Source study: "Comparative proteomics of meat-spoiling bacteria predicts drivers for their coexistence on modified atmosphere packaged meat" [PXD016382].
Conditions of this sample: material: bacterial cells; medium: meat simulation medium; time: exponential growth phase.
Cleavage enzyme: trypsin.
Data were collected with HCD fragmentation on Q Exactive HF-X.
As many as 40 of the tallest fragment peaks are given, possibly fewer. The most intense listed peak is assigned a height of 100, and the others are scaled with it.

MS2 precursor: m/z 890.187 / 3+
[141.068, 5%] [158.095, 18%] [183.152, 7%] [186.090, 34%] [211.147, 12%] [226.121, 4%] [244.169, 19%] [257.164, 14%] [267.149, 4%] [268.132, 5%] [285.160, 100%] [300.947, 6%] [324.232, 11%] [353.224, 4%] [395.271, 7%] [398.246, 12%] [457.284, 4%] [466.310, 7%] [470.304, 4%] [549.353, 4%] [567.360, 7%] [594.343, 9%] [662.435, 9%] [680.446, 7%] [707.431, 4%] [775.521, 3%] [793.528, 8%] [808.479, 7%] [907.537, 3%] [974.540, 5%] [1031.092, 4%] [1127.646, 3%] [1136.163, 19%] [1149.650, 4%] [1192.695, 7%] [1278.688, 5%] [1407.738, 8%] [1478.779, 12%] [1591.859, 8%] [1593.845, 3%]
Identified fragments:
* 285.160 = b3
* 186.090 = b2
* 1136.163 = y21(2+)
* 244.169 = y2
* 158.095 = a2
* 257.164 = a3
* 398.246 = b4
* 211.147 = int. LP
* 1478.779 = y13
* 324.232 = int. LPI
* 594.343 = y5
* 1591.859 = y14
* 1407.738 = y12
* 808.479 = y7
* 395.271 = int. PIIA
* 1192.695 = y22(2+)
* 183.152 = int. LP-CO
* 567.360 = int. PIIAAT
* 466.310 = int. PIIAA
* 268.132 = b3-NH3
* 974.540 = y18(2+)
* 1278.688 = y11
* 457.284 = y4
* 707.431 = y6
* 1031.092 = y19(2+)
* 1149.650 = y10
* 267.149 = b3-H2O
* 907.537 = y8
* 1127.646 = y21-NH3(2+)
First choice: NAVLPIIAATLLAEENQVTLHNVPK
Posterior probability: 99%
PTMs: none; Elemental formula: C120H202N32O36; Cleavages seen: 16 of 24; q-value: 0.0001; Taxon: Brochothrix thermosphacta